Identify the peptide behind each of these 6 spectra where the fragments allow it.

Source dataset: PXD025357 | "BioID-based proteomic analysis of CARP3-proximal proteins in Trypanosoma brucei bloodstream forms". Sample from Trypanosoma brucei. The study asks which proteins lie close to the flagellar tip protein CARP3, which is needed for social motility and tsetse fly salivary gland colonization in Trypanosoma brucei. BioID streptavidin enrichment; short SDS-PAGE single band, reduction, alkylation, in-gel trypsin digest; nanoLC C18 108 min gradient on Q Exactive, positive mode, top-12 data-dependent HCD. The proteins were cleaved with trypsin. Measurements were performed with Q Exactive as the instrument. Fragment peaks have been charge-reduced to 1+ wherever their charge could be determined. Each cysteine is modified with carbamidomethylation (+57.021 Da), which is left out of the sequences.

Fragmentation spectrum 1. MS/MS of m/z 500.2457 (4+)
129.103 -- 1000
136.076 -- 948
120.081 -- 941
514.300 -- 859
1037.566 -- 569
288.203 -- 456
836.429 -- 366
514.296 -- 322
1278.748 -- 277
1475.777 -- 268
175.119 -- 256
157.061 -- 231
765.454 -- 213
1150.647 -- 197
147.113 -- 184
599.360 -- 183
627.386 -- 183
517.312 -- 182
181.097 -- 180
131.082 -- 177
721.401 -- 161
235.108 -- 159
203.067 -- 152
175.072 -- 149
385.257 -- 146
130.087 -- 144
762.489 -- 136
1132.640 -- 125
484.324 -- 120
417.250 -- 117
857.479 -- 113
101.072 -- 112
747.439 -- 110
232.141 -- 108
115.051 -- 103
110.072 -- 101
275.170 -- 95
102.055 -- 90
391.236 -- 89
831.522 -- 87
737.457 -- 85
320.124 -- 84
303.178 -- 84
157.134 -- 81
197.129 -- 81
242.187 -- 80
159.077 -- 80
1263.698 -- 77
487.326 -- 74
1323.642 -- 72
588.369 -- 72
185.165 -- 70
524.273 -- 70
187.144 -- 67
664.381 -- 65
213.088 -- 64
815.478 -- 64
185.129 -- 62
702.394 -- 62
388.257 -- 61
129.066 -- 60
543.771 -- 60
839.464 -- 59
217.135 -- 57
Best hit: SDFGDPDKEEDFKVLQK picked at isotope +1
Match confidence: fairly confident
Theoretical neutral mass: 1995.9426 Da; Cleavages seen: 8 of 16
Ion assignments: 147.113 is y1; 275.170 is y2; 388.257 is y3; 487.326 is y4; 762.489 is y6; 1263.698 is y10; 1475.777 is y12; 203.067 is b2; 129.103 is y1-H2O; 130.087 is y1-NH3; 175.072 is a2; 101.072 is immonium Q; 102.055 is immonium E; 120.081 is immonium F

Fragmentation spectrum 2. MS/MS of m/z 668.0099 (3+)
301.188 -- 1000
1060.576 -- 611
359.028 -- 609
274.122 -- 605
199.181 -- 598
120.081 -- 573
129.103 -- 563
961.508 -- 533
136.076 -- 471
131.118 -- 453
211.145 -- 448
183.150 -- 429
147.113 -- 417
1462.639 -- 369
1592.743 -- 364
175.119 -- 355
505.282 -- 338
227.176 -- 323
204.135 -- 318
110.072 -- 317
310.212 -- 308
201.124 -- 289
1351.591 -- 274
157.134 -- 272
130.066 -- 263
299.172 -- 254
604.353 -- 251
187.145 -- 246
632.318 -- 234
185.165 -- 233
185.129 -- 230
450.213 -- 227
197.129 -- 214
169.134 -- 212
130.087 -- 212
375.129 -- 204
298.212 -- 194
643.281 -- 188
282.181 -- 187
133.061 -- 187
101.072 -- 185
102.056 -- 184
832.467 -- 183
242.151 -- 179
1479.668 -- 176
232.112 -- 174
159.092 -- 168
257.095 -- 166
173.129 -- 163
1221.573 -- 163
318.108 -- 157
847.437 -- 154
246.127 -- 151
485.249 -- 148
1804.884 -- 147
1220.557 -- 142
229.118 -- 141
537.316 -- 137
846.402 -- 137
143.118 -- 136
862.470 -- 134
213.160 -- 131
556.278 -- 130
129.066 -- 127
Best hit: VPLVIQMTDDEKFYFR picked at isotope +1
Match confidence: confident
Theoretical neutral mass: 2000.0077 Da; Cleavages seen: 9 of 15
Ion assignments: 175.119 is y1; 485.249 is y3; 632.318 is y4; 1220.557 is y9; 1351.591 is y10; 1479.668 is y11; 1592.743 is y12; 846.402 is y13^2+; 1804.884 is y14; 197.129 is b2; 310.212 is b3; 1462.639 is y11-NH3; 169.134 is a2; 101.072 is immonium Q; 102.056 is immonium E; 120.081 is immonium F; 136.076 is immonium Y

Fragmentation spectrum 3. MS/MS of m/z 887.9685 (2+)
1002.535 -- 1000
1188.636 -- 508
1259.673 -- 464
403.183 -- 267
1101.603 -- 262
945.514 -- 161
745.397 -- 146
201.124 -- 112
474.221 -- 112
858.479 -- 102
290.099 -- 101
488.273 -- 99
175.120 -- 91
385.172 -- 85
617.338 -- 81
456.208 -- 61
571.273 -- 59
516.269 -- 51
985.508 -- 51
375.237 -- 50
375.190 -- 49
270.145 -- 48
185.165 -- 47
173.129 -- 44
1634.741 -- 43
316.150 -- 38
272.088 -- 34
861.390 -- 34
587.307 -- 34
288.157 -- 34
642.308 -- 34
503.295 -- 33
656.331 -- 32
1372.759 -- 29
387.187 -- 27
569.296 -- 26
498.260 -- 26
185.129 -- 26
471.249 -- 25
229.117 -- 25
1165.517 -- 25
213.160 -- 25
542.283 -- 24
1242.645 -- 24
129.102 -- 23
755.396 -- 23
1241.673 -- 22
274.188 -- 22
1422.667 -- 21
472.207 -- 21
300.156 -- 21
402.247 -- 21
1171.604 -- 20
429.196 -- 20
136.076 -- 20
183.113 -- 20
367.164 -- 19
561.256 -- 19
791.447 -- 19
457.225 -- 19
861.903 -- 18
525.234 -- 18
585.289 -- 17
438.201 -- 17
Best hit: not identified

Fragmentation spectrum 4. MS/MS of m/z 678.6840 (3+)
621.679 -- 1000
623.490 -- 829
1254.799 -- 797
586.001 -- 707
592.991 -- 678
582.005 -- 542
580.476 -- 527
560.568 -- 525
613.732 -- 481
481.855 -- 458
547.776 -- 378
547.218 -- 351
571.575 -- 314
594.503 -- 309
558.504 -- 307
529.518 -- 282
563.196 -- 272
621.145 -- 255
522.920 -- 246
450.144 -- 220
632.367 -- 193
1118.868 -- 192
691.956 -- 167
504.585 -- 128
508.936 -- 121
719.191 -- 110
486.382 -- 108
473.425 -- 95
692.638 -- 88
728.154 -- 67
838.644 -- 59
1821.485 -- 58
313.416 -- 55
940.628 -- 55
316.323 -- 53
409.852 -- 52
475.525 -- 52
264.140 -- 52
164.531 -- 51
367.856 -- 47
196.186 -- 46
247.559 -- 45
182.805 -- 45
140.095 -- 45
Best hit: DSGENPLGKVPTRDTAFTK picked at isotope +1
Match confidence: tentative
Ion assignments: 632.367 is y11^2+; 547.776 is b11^2+

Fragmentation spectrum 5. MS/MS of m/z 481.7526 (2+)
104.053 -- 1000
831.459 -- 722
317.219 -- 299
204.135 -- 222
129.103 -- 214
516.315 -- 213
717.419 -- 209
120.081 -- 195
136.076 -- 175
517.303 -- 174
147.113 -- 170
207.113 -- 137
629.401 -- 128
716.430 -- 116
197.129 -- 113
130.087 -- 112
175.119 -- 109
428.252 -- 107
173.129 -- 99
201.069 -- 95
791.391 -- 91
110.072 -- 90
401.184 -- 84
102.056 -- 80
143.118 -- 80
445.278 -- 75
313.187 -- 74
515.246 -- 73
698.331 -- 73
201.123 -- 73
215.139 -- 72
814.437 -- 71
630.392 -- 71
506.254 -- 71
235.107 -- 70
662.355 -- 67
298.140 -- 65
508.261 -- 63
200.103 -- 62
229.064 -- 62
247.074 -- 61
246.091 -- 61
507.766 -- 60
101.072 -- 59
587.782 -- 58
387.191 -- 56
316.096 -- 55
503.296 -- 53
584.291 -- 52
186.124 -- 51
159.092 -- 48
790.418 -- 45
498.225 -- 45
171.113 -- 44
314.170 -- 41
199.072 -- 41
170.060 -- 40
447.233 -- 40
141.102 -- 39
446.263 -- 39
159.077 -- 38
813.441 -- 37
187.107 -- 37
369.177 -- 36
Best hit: MN[+0.9840]SLAQLGK
Match confidence: fairly confident
Theoretical neutral mass: 961.4903 Da; Cleavages seen: 8 of 8
Ion assignments: 147.113 is y1; 204.135 is y2; 317.219 is y3; 445.278 is y4; 516.315 is y5; 629.401 is y6; 716.430 is y7; 831.459 is y8; 247.074 is b2; 129.103 is y1-H2O; 130.087 is y1-NH3; 186.124 is y2-H2O; 187.107 is y2-NH3; 428.252 is y4-NH3; 813.441 is y8-H2O; 814.437 is y8-NH3; 229.064 is b2-H2O; 316.096 is b3-H2O; 143.118 is int LG-CO; 171.113 is int LG; 173.129 is int SL-CO; 200.103 is int AQ; 201.123 is int SL; 313.187 is int LAQ; 387.191 is int N[+0.9840]SLA; 101.072 is immonium Q; 104.053 is immonium M

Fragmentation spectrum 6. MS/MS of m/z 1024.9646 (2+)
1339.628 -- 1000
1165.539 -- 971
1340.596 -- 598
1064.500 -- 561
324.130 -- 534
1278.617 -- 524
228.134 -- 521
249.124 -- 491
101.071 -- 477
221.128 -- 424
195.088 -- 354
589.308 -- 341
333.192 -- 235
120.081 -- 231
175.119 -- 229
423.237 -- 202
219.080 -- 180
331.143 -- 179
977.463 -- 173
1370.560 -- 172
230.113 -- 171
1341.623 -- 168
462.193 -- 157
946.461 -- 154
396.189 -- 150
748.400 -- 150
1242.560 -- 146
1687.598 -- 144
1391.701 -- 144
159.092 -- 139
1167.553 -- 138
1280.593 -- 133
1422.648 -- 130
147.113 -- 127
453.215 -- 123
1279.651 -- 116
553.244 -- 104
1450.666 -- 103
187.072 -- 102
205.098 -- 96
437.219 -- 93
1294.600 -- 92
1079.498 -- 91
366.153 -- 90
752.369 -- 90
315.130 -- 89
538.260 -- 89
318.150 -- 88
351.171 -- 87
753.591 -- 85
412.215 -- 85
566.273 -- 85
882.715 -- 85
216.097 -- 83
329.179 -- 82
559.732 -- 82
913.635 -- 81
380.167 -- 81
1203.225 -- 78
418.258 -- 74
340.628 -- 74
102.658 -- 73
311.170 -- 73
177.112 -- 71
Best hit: TFFGEQPYDTS[+27.9949]PIDFTR
Match confidence: tentative
Not ruled out: TFFGEQPYDT[+27.9949]SPIDFTR - doubtful
The site of the modification is ambiguous.
Ion assignments, assuming the first: 175.119 is y1; 423.237 is y3; 538.260 is y4; 748.400 is y6; 1079.498 is y9; 1242.560 is y10; 1339.628 is y11; 249.124 is b2; 396.189 is b3; 453.215 is b4; 946.461 is y8-H2O; 1450.666 is y12-NH3; 221.128 is a2; 315.130 is int GEQ; 101.071 is immonium Q; 120.081 is immonium F